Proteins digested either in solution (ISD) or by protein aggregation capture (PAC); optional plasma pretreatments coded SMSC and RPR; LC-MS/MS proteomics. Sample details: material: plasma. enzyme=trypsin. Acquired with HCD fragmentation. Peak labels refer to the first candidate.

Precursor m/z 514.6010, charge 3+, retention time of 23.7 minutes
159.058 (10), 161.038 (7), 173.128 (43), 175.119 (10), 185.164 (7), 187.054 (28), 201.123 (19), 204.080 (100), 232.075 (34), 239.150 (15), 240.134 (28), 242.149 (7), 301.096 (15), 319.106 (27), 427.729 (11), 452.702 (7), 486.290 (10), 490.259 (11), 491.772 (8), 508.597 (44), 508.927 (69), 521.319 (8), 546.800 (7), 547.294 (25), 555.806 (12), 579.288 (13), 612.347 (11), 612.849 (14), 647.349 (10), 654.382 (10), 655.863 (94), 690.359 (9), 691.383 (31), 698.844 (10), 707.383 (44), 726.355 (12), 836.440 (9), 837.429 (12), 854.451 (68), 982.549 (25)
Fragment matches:
- y4, 521.32
- y6 +GE, 707.38
- y7 +F, 854.45
- y7++, 427.73
- y8 +K, 982.55
- y8++, 491.77
- y9++ +Q, 555.81
- y10++ +L, 612.35
- y11++ +S, 655.86
- y12++ +A, 691.38
- b2 +C[Carbamidomethyl]A, 232.08
- b3 +S, 319.11
- y6-NH3, 690.36
- y7-H2O, 836.44
- y7-NH3, 837.43
- y9-H2O++, 546.80
- y9-NH3++, 547.29
- y11-NH3++, 647.35
- b3-H2O, 301.10
- a2, 204.08
- precursor-H2O+++, 508.60
- precursor-NH3+++, 508.93
- internal SL-CO, 173.13
- internal SL, 201.12
- internal LQ, 242.15
- y10++ iso1, 612.85
Likeliest peptide: C[Carbamidomethyl]ASLQKFGERAFK - near certain, 99%
Modified residues: carbamidomethylation on C1 | Molecular formula: C68H108N20O19S | Monoisotopic mass: 1540.7820 Da | Error: -0.6 ppm | Intensity explained: 81% | Cleavages seen: 8 of 12